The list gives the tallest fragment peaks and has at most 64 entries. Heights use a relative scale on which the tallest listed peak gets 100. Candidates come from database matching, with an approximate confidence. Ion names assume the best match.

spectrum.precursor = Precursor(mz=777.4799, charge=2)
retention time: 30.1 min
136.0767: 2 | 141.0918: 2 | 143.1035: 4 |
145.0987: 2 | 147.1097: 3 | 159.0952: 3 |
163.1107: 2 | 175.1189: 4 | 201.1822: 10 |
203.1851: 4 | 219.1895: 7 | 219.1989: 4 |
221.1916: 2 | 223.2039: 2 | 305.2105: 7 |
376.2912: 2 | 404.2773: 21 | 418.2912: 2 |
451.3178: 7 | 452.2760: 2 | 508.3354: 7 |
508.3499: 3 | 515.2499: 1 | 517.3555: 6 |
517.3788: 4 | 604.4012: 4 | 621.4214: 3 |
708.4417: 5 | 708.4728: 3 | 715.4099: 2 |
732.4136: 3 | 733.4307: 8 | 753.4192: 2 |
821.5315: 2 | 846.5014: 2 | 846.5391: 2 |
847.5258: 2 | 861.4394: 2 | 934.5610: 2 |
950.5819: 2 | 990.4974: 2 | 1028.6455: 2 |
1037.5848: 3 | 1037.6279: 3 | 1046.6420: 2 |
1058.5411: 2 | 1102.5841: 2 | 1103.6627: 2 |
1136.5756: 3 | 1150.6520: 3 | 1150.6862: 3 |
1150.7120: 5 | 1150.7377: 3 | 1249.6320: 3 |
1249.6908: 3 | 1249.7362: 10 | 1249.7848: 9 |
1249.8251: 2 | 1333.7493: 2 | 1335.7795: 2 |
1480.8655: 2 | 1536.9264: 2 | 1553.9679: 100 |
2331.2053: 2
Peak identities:
y1: 451.3178
y2: 508.3354
y3: 621.4214
y4: 708.4417
y5: 821.5315
y6: 950.5819
y7: 1037.6279
y8: 1150.6862
b1: 404.2773
b2: 517.3555
b3: 604.4012
b4: 733.4307
b5: 846.5391
b7: 1046.6420
b8: 1103.6627
b7-H2O: 1028.6455
a1: 376.2912
p: 1553.9679
whole tag: 305.2105
Candidates: {"(+304.21)-VLSEISLGK(+304.21)": "confident, 99%"}
Elemental formula: C56[13C]14H124N16[15N]2O20 | Calculated mass: 1552.9650 Da | Matched intensity: 58% | Taxon: Arachis hypogaea | Residues the ladder does not order: none

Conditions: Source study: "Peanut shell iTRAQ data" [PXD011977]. The sample comes from Arachis hypogaea. Recorded for this sample: run type: fraction series; material: shell; extract: high-pH reversed-phase peptide fraction; itraq channels: mixed treatment conditions. Proteins were digested with trypsin. For these measurements the instrument was TripleTOF 5600.